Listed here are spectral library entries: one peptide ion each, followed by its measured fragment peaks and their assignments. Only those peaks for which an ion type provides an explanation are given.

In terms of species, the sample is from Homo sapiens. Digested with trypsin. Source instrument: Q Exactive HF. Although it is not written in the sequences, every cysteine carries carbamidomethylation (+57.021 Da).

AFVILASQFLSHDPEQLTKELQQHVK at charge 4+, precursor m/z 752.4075
(101.071 7%) imm Q
(110.072 15%) imm H
(120.081 64%) imm F
(129.102 10%) y1-H2O
(185.165 24%) VI-CO internal
(191.118 79%) a2
(199.180 11%) IL-CO internal
(213.160 20%) VI internal
(219.113 100%) b2
(227.175 6%) IL internal
(246.182 3%) y2
(253.094 4%) HD internal
(318.182 49%) b3
(326.244 5%) VIL internal
(383.242 6%) y3
(403.272 4%) a4
(431.265 13%) b4
(453.208 4%) LSHD internal
(639.352 4%) y5
(667.873 4%) y11-NH3^2
(676.381 4%) y11^2
(789.438 42%) y13^2
(798.081 14%) y20^3
(821.763 25%) y21^3
(846.951 3%) y14^2
(859.456 19%) y22^3
(881.478 14%) y7
(897.145 15%) y23^3
(915.473 13%) y15^2
(958.993 27%) y16^2
(1009.577 5%) y8
(1015.530 14%) y17^2
(1089.060 10%) y18^2
(1110.625 10%) y9
(1196.601 5%) y20^2
(1197.112 13%) y20^2+i
(1232.119 4%) y21^2
(1232.628 11%) y21^2+i
(1577.846 11%) y13
Confidence in the match: 99%

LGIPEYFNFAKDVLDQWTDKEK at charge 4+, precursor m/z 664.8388
(120.081 49%) imm F
(129.102 86%) y1-H2O
(130.086 11%) y1-NH3
(136.075 10%) imm Y
(143.117 13%) a2
(147.113 8%) y1
(159.092 50%) imm W
(171.113 34%) b2
(199.108 87%) PE-CO internal
(227.103 100%) PE internal
(234.125 9%) FN-CO internal
(258.145 12%) y2-H2O
(262.119 10%) FN internal
(276.158 9%) y2
(284.197 8%) b3
(311.137 8%) YF internal
(390.164 31%) PEY internal
(404.249 31%) y3
(459.225 8%) y7-NH3^2
(519.279 17%) y4
(620.326 55%) y5
(651.274 9%) PEYFN internal
(788.398 8%) y13^2
(791.714 16%) y19^3
(806.402 37%) y6
(917.441 14%) b8-NH3
(918.960 12%) y15^2
(934.456 15%) b8
(992.479 16%) y16^2
(992.979 32%) y16^2+i
(1049.479 31%) y8
(1074.013 32%) y17^2
(1129.526 9%) y18-H2O^2
(1138.558 14%) y18^2
(1162.574 16%) y9
(1261.644 10%) y10
(1376.648 15%) y11
Confidence in the match: 99%

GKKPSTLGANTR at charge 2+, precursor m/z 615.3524
(175.119 16%) y1
(186.124 28%) b2
(458.742 6%) y9^2
(518.266 7%) y5
(522.797 19%) y10^2
(631.341 6%) y6
(819.424 5%) y8
(899.448 5%) y9-NH3
(916.487 100%) y9
Confidence in the match: 99%

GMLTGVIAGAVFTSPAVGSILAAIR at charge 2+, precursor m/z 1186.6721
(175.119 23%) y1
(215.140 5%) LT internal
(258.144 11%) TGV internal
(271.176 4%) y2-NH3
(288.203 4%) y2
(299.173 5%) AGAV internal
(302.153 12%) b3
(359.240 4%) y3
(371.228 14%) LTGV internal
(403.199 10%) b4
(430.274 11%) y4
(442.209 10%) b5-H2O
(460.223 12%) b5
(531.299 20%) a6
(541.277 29%) b6-H2O
(543.363 5%) y5
(559.289 35%) b6
(654.363 8%) b7-H2O
(672.371 11%) b7
(725.405 4%) b8-H2O
(800.502 28%) y8
(871.460 11%) b10
(1067.657 78%) y11
(1154.690 52%) y12
(1255.738 59%) y13
(1402.806 100%) y14
(1501.876 56%) y15
(1572.914 22%) y16
(1629.932 72%) y17
(1700.969 60%) y18
(1814.074 25%) y19
Confidence in the match: 99%